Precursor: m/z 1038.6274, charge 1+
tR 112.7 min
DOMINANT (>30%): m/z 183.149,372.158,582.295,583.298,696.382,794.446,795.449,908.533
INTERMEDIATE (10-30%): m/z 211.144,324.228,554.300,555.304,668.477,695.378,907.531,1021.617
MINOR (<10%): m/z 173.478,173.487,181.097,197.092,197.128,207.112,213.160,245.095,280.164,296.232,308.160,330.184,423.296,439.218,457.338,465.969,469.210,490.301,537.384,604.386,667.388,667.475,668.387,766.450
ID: [Gln->pyro-Glu]-QLM[Oxidation]PIIVLI
P(correct): 0.99
Also possible: none in contention
Modified residues: cyclisation to pyroglutamate on the N-terminus and oxidation on M3 | Elemental formula: C50H87N9O12S | Calculated monoisotopic mass: 1037.6195 Da | Share of listed intensity explained: 34% | Backbone bonds with an ion: 6 of 8 | Species: Homo sapiens | Observed mass: 1037.620 Da
Fragment matches:
- 197.128: a2
- 308.160: b3-CH4SO
- 324.228: internal-PII
- 372.158: b3
- 423.296: internal-PIIV
- 457.338: y4
- 469.210: b4
- 554.300: a5
- 582.295: b5
- 667.388: a6
- 667.475: y6
- 695.378: b6
- 766.450: a7
- 794.446: b7
- 907.531: b8

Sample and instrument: The sample analysed here came from Homo sapiens. Recorded for this sample: run type: fraction series; strain: SK-N-MC expressing HLA-A*02:01; material: cells; health: Ewing sarcoma; treatment: interferon gamma; dose: 100 IU/mL; time: 24 h; extract: HLA class I peptides (bb7.2 immunoprecipitation); fraction: 8. Protease treatment was omitted before the peptides were measured. Instrument = Orbitrap Fusion; fragmentation = HCD.